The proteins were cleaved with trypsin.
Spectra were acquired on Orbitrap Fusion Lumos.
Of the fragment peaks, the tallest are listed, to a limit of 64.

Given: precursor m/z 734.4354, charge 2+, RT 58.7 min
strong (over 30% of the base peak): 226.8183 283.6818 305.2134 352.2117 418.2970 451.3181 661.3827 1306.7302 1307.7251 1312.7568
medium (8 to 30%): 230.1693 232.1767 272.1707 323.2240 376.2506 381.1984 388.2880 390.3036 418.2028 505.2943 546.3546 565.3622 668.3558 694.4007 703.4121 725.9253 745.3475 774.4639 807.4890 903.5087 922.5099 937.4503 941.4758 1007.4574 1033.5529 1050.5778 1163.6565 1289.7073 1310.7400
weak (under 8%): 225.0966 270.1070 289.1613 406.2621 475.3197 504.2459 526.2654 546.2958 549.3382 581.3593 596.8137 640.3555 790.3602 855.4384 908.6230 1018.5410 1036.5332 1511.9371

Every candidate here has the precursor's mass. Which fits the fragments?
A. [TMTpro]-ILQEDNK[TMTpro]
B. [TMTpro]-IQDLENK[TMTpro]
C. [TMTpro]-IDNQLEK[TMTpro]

Answer: B, [TMTpro]-IQDLENK[TMTpro].

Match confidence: secure, 99%
What each peak is:
* 661.3827 = b3
* 418.2970 = b1
* 451.3181 = y1
* 305.2134 = tag ion
* 565.3622 = y2
* 774.4639 = b4
* 807.4890 = y4
* 694.4007 = y3
* 903.5087 = b5
* 390.3036 = a1
* 1050.5778 = y6
* 546.3546 = b2
* 922.5099 = y5
* 725.9253 = p-NH3 2+
* 1033.5529 = y6-NH3